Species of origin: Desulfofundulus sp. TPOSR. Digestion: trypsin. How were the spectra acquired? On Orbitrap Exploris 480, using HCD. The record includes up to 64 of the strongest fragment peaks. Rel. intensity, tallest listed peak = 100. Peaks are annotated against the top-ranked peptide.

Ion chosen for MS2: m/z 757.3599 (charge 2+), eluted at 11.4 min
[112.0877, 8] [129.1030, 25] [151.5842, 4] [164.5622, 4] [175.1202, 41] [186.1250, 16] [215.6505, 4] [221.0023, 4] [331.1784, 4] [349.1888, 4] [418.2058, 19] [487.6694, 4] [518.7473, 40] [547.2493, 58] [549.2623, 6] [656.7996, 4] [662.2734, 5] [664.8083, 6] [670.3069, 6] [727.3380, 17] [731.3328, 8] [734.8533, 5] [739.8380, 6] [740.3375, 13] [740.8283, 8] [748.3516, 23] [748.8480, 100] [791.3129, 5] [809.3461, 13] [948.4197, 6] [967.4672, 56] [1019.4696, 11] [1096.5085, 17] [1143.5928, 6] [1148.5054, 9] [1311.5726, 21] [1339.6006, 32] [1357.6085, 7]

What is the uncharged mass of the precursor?
1512.705 Da, calculated as (m/z − 1.00728) × 2.

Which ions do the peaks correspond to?
175.12 = y1 | 418.21 = y3 | 547.25 = y4 | 662.27 = y5 | 809.35 = y6 | 518.75 = y8++ | 664.81 = y10++ | 186.13 = b2 | 349.19 = b3 | 549.26 = b5 | 967.47 = b8 | 1096.51 = b9 | 1339.60 = b11 | 670.31 = b11++ | 948.42 = y7-NH3 | 1019.47 = y8-NH3 | 1148.51 = y9-NH3 | 1311.57 = y10-NH3 | 331.18 = b3-H2O | 748.35 = prec-H2O++ | 748.85 = prec-NH3++ | 112.09 = immonium R-NH3

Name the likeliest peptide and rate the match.
GKYEARFDENER
Match confidence: almost certain, 99%
Not ruled out: none in contention

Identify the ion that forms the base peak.
What appears at m/z 748.8480 is prec-NH3++, namely the whole peptide after loss of ammonia.

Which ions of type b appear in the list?
b2, b3, b5, b8, b9 and b11.